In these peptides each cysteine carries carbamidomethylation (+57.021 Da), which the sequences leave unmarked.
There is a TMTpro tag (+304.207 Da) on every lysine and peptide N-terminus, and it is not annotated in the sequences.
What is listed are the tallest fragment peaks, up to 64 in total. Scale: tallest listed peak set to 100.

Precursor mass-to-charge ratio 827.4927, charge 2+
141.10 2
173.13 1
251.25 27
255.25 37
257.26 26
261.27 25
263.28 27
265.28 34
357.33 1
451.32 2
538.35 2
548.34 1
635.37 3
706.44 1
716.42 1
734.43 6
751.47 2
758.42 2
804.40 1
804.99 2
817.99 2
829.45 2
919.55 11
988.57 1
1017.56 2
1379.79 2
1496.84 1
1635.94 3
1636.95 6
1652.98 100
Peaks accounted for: 451.32: y1; 538.35: y2; 751.47: y4; 919.55: y6; 548.34: b3; 635.37: b4; 734.43: b5; 706.44: a5; 817.99: precursor-H2O 2+; 1652.98: precursor
Hits:
- TAASVPANVSK isolated at M+1 - probable, 90%
Mods: only the fixed ones; Calculated monoisotopic mass: 1651.9754 Da; Precursor neutral mass: 1652.971 Da (M+1 peak); Residues the ladder does not order: T1-A3, P6-A7, N8-V9

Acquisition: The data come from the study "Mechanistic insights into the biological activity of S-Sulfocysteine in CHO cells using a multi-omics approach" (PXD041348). The sample was taken from Cricetulus griseus. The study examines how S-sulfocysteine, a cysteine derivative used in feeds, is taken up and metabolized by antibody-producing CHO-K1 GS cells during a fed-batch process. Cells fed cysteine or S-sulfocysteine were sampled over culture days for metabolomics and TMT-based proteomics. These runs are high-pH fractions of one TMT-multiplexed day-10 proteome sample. Recorded for this sample: run type: fraction series; strain: CHO-K1 GS; material: cells; extract: tryptic peptides, high pH reversed-phase fraction; fraction: fraction 3. Digested with trypsin. What were the spectra measured on? timsTOF Pro.